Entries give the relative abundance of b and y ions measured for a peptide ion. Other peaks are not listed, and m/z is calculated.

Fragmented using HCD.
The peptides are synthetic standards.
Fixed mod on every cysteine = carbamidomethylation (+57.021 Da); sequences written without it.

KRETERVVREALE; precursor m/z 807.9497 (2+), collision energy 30
285.203	12	b2
414.246	6	b3
577.841	24	b9^2+
642.363	10	b10^2+
644.336	16	b5
665.852	4	y11^2+
677.881	5	b11^2+
734.423	28	b12^2+
800.437	100	b6
971.563	13	y8
1201.654	5	y10

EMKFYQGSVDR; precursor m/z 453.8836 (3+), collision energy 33
175.119	62	y1
195.111	3	y3^2+
238.627	2	y4^2+
290.146	29	y2
389.214	27	y3
476.246	27	y4
533.268	100	y5
536.254	3	b4
550.280	5	y9^2+
661.326	6	y6
699.317	5	b5
824.390	4	y7
971.458	4	y8

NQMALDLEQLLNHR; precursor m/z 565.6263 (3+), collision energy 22
175.119	1	y1
243.109	29	b2
312.178	1	y2
326.698	1	y5^2+
374.149	6	b3
390.727	1	y6^2+
426.221	2	y3
445.186	2	b4
455.249	1	y7^2+
511.791	4	y8^2+
539.305	3	y4
558.270	1	b5
569.304	9	y9^2+
625.846	20	y10^2+
652.389	2	y5
661.365	50	y11^2+
673.297	1	b6
726.885	100	y12^2+
780.448	2	y6
786.381	1	b7
790.914	2	y13^2+
909.490	1	y7
915.424	1	b8
1022.574	1	y8
1043.483	1	b9

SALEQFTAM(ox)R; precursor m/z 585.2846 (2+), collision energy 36
159.076	82	b2
175.119	43	y1
272.160	61	b3
321.157	4	y5^2+
322.154	14	y2
393.191	34	y3
401.203	16	b4
494.239	78	y4
641.308	100	y5
676.330	3	b6
769.366	92	y6
898.409	64	y7
1011.493	21	y8

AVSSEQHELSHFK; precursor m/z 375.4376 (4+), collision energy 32
147.113	82	y1
171.113	56	b2
216.124	4	y3^2+
258.145	5	b3
294.181	100	y2
431.240	40	y3
449.233	80	y7^2+
518.272	44	y4
577.783	18	y9^2+
621.299	61	y10^2+
631.356	47	y5
760.399	59	y6
897.458	47	y7
1025.516	6	y8

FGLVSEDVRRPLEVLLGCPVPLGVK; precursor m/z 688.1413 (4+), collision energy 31
147.113	10	y1
205.097	10	b2
246.181	3	y2
257.173	4	y5^2+
303.203	6	y3
318.181	11	b3
355.234	25	y7^2+
417.250	2	b4
435.249	9	y8^2+
500.272	1	b13^3+
513.340	100	y5
533.295	6	b14^3+
570.989	3	b15^3+
608.684	1	b16^3+
612.408	6	y6
627.691	3	b17^3+
668.071	5	y18^3+
709.461	99	y7
749.904	5	b13^2+
778.438	10	y21^3+
778.759	7	b21^3+
799.438	32	b14^2+
811.461	15	y22^3+
849.156	9	y23^3+
855.981	64	b15^2+
868.163	16	y24^3+
868.484	30	b24^3+
869.491	10	y8
912.523	34	b16^2+
926.513	12	y9
941.033	75	b17^2+
1021.049	31	b18^2+

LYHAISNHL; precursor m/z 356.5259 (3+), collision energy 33
132.102	10	y1
207.610	3	b3^2+
269.161	100	y2
383.204	17	y3
396.212	57	y7^2+
414.214	46	b3
470.236	52	y4
477.743	6	y8^2+
485.251	19	b4
583.320	28	y5
654.357	63	y6
791.416	4	y7